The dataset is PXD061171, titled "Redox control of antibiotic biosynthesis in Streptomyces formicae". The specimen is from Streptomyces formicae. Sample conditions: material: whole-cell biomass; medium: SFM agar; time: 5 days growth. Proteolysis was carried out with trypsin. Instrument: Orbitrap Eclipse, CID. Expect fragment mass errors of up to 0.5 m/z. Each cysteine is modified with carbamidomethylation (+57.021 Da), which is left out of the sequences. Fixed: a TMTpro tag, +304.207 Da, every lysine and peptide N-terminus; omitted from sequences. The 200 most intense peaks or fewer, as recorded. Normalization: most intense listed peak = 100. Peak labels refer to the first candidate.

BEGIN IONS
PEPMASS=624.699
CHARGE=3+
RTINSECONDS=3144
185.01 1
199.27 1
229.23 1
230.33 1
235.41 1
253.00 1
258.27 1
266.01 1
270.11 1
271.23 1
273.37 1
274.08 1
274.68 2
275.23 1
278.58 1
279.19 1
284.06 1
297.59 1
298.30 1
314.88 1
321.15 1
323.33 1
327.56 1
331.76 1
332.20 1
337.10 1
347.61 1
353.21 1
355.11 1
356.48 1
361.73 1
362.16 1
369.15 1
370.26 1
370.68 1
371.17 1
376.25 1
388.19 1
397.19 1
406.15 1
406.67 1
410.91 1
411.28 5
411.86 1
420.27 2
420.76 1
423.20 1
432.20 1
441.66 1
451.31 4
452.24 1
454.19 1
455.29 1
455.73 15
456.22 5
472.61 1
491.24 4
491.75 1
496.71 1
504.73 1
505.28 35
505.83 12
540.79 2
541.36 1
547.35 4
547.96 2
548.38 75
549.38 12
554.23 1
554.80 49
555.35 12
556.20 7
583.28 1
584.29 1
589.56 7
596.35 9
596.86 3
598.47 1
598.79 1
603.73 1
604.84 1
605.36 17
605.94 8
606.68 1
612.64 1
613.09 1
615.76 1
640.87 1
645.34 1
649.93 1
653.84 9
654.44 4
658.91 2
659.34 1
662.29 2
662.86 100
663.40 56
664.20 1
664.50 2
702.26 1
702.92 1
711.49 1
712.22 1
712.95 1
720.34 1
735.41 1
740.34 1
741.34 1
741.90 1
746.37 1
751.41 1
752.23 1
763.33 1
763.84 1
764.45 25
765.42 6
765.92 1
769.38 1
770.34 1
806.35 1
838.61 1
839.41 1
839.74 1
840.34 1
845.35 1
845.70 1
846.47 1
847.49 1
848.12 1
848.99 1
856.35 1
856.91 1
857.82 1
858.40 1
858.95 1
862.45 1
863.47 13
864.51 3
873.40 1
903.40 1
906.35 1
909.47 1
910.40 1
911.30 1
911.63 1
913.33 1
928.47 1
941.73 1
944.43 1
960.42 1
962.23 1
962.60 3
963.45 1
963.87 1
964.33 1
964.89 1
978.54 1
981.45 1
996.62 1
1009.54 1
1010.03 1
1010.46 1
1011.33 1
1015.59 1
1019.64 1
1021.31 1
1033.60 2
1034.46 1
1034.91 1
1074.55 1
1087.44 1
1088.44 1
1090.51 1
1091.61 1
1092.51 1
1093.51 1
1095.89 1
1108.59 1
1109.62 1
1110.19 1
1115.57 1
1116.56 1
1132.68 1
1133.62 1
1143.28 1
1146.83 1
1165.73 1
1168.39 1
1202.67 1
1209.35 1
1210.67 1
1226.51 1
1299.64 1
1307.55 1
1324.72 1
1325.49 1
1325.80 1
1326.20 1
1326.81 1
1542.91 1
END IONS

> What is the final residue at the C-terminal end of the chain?
K (lysine).

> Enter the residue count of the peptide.
12 residues.

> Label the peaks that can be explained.
y1+	451.31
y2+	548.38
y2++	274.68
y3+	663.40
y4+	764.45
y5+	863.47
y6+	962.60
y10++	658.91
b6++	455.73
b7++	505.28
b8++	554.80
b9++	605.36
b10++	662.86
b9-H2O++	596.35
b10-H2O++	653.84
y1+ isotope	452.24
y2+ isotope	549.38
y4+ isotope	765.42
y5+ isotope	864.51
y6+ isotope	963.45

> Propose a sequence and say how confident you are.
#1 NHPSVAVVTDPK, high